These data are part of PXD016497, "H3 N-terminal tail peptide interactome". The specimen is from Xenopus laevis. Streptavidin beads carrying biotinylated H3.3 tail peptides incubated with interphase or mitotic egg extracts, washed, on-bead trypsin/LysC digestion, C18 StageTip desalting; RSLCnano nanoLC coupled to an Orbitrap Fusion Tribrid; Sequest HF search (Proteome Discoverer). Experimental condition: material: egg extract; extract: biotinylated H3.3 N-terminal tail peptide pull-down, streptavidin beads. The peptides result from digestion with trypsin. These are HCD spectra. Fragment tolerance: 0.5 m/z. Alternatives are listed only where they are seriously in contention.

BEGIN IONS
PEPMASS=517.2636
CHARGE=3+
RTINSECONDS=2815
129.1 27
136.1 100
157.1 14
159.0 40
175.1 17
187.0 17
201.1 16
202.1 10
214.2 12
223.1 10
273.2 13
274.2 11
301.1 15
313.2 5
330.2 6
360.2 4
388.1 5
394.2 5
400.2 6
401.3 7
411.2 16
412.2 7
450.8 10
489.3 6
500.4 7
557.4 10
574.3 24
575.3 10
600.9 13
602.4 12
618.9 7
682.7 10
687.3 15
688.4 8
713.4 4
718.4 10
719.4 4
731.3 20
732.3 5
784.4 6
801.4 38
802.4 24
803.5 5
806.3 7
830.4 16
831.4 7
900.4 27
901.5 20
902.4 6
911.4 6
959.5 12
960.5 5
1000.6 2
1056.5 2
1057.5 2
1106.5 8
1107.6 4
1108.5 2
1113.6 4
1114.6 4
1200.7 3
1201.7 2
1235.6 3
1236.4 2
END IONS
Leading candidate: DAYSGGVVNLYHVR [99%]
Elemental formula: C69H104N20O21; Theoretical neutral mass: 1548.7685 Da; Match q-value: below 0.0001; Residues the ladder does not order: D1-A2
Identified fragments: 175.1 (y1) | 274.2 (y2) | 411.2 (y3) | 574.3 (y4) | 687.3 (y5) | 801.4 (y6) | 900.4 (y7) | 450.8 (y7++) | 301.1 (y7+++) | 500.4 (y8++) | 1056.5 (y9) | 1113.6 (y10) | 557.4 (y10++) | 1200.7 (y11) | 600.9 (y11++) | 682.7 (y12++) | 187.0 (b2) | 157.1 (y1-H2O) | 394.2 (y3-NH3) | 784.4 (y6-NH3) | 731.3 (b8-H2O) | 159.0 (a2) | 136.1 (immonium Y) | 575.3 (y4 iso1) | 732.3 (b8-H2O iso1) | 802.4 (y6 iso1) | 901.5 (y7 iso1) | 1201.7 (y11 iso1)